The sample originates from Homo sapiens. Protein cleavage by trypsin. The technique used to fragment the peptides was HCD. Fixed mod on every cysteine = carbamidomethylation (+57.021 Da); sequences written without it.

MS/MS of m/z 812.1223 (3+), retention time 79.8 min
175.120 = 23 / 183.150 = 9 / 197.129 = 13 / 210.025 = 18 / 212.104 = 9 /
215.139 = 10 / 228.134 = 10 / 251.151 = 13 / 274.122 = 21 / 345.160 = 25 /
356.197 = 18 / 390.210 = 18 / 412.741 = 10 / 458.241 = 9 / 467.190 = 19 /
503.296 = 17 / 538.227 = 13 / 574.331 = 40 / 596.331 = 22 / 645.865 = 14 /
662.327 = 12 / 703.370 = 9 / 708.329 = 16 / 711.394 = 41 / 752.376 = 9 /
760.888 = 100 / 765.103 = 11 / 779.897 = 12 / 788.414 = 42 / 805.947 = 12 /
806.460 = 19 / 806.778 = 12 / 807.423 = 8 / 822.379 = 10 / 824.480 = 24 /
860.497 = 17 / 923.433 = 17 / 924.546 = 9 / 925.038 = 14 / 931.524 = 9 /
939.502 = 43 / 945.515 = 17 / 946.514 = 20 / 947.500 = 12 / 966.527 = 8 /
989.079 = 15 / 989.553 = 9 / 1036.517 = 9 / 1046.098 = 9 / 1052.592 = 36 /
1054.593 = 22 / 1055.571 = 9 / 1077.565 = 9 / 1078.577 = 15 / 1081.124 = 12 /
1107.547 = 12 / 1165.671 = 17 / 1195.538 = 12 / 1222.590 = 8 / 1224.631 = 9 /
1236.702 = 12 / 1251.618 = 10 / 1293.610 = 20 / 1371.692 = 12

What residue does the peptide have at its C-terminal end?
R, arginine.

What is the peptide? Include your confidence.
AAMALEKKLNQALLDLHALGSAR (prob. 0.99)

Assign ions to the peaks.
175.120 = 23 [y(1)] / 183.150 = 9 [n/a] / 197.129 = 13 [n/a] / 210.025 = 18 [n/a] / 212.104 = 9 [n/a] /
215.139 = 10 [n/a] / 228.134 = 10 [internal-LN] / 251.151 = 13 [internal-LH] / 274.122 = 21 [b(3)] / 345.160 = 25 [b(4)] /
356.197 = 18 [y(7)++] / 390.210 = 18 [y(4)] / 412.741 = 10 [y(8)++] / 458.241 = 9 [b(5)] / 467.190 = 19 [n/a] /
503.296 = 17 [y(5)] / 538.227 = 13 [n/a] / 574.331 = 40 [y(6)] / 596.331 = 22 [n/a] / 645.865 = 14 [n/a] /
662.327 = 12 [n/a] / 703.370 = 9 [n/a] / 708.329 = 16 [n/a] / 711.394 = 41 [y(7)] / 752.376 = 9 [n/a] /
760.888 = 100 [n/a] / 765.103 = 11 [n/a] / 779.897 = 12 [n/a] / 788.414 = 42 [n/a] / 805.947 = 12 [b(15)++] /
806.460 = 19 [precursor-NH3+++] / 806.778 = 12 [n/a] / 807.423 = 8 [n/a] / 822.379 = 10 [n/a] / 824.480 = 24 [y(8)] /
860.497 = 17 [y(16)++] / 923.433 = 17 [n/a] / 924.546 = 9 [y(17)++] / 925.038 = 14 [n/a] / 931.524 = 9 [n/a] /
939.502 = 43 [y(9)] / 945.515 = 17 [n/a] / 946.514 = 20 [n/a] / 947.500 = 12 [n/a] / 966.527 = 8 [b(18)++] /
989.079 = 15 [y(18)++] / 989.553 = 9 [n/a] / 1036.517 = 9 [n/a] / 1046.098 = 9 [n/a] / 1052.592 = 36 [y(10)] /
1054.593 = 22 [n/a] / 1055.571 = 9 [n/a] / 1077.565 = 9 [n/a] / 1078.577 = 15 [n/a] / 1081.124 = 12 [y(20)++] /
1107.547 = 12 [n/a] / 1165.671 = 17 [y(11)] / 1195.538 = 12 [n/a] / 1222.590 = 8 [n/a] / 1224.631 = 9 [n/a] /
1236.702 = 12 [y(12)] / 1251.618 = 10 [n/a] / 1293.610 = 20 [n/a] / 1371.692 = 12 [n/a]